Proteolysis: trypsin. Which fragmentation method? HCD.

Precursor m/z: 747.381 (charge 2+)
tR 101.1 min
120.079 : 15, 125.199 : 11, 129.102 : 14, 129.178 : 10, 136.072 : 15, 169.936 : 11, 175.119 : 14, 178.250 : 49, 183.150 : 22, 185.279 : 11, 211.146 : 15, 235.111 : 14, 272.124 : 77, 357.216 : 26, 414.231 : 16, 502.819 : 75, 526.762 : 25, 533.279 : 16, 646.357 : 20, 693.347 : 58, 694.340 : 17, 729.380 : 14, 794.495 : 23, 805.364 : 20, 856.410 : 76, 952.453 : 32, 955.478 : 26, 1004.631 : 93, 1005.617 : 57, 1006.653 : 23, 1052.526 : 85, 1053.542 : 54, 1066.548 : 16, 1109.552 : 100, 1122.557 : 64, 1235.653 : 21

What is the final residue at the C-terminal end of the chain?
R, that is, arginine.

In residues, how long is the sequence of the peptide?
13 amino acid residues.

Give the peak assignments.
y(1): 175.119
y(5): 693.347
y(6): 856.410
y(7): 955.478
y(8): 1052.526
y(9): 1109.552
b(3): 272.124
a(2): 129.102
F immonium: 120.079

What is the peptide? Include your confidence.
VGDLGPVYGFQWR, probability 0.99

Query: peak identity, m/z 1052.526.
The peak at m/z 1052.526 comes from y(8), that is, the last 8 residues (PVYGFQWR), charge 1+.